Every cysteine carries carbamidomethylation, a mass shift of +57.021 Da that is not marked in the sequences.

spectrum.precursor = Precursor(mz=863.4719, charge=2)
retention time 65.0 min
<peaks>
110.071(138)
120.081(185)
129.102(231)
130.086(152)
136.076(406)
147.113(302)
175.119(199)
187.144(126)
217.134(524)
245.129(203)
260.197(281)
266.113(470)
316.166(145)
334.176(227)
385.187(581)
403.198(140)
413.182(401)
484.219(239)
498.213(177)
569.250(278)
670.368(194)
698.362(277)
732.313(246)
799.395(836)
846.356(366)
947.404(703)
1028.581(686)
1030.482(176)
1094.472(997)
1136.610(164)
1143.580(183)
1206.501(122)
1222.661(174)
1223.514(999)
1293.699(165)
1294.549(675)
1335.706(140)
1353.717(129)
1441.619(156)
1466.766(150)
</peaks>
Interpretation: IGYVAGHPDLIQAMLK (confidence 99%)
Modified residues: none
Chemical formula: C79H128N20O21S
Intensity explained: 28%
Protein match: Aminotransferase (GQ588_09335, A0A857DJZ7)
Location: 243-258
Species: Dehalobacter restrictus
Neutral mass: 1724.929 Da
Stretches of unproven order: I1-Y3, G6-H7, P8-I11, Q12-A13
Annotated peaks: 110.071 is imm H | 129.102 is y1-H2O | 130.086 is y1-NH3 | 136.076 is imm Y | 147.113 is y1 | 260.197 is y2 | 316.166 is b3-H2O | 334.176 is b3 | 670.368 is a7 | 698.362 is b7 | 1028.581 is y9 | 1136.610 is b11 | 1222.661 is y11 | 1293.699 is y12 | 1335.706 is b13

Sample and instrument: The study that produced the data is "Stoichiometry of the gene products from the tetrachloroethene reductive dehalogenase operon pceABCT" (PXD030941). The sample material stems from Dehalobacter restrictus. Cleavage enzyme: trypsin. MS/MS on Orbitrap Exploris 480, fragmentation by HCD.